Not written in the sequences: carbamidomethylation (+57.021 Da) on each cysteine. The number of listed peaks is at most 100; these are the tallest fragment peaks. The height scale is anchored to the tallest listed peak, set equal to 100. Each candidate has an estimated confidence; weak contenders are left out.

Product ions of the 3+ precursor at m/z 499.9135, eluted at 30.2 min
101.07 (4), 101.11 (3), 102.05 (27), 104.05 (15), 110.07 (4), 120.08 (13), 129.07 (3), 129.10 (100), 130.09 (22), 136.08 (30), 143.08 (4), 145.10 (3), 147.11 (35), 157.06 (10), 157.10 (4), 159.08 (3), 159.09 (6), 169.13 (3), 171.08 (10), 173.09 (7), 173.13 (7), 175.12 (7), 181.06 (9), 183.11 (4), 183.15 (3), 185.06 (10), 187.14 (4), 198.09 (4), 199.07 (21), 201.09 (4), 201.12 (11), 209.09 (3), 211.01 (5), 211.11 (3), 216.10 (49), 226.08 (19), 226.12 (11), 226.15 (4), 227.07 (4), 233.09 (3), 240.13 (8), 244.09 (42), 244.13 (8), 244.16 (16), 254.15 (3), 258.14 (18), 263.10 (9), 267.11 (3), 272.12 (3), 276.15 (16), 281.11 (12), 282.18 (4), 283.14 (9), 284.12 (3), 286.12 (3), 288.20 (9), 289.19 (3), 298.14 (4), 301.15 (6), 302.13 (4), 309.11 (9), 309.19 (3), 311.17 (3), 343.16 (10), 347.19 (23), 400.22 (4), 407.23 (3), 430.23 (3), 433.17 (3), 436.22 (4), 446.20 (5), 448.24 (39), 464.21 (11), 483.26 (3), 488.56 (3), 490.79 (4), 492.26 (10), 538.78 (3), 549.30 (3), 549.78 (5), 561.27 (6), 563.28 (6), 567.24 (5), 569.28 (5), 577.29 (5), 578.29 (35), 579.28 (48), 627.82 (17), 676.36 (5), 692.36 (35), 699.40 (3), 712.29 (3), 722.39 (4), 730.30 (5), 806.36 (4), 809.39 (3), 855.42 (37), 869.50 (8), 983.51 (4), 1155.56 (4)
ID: NEVGDKYLMTAEK - firm, 99%
Mods: none
Calculated mass: 1496.7181 Da
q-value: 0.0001
Observed mass: 1496.719 Da
Residues whose order the peaks leave open: N1-E2
Identified fragments: y1-H2O at 129.10, a2 at 216.10, y5 at 579.28, b2 at 244.09, y4 at 448.24, y7 at 855.42, y1 at 147.11, y6 at 692.36, y10++ at 578.29, immonium Y at 136.08, immonium E at 102.05, y3 at 347.19, y1-NH3 at 130.09, b2-H2O at 226.08, y2-H2O at 258.14, y11++ at 627.82, y2 at 276.15, immonium M at 104.05, int GDKY at 464.21, y8++ at 492.26, b3 at 343.16, int DK at 244.13, int TA at 173.09, y5-H2O at 561.27, int GDK at 301.15, y9++ at 549.78, y10-H2O++ at 569.28, b7 at 806.36, y8 at 983.51, b2-NH3 at 227.07, int VGDK at 400.22, y10 at 1155.56, int AE at 201.09, int VG at 157.10, int TAE at 302.13, int TA-CO at 145.10, int MTAE at 433.17, int TAE-H2O at 284.12, y8-H2O++ at 483.26, y4-H2O at 430.23, int MT at 233.09, int VGD at 272.12, immonium K at 101.11

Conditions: The sample derives from Actinia fragacea. Conditions of this sample: material: nematocysts; extract: SDT buffer protein extract, trypsin digest. Digestion: trypsin. MS used: Q Exactive HF.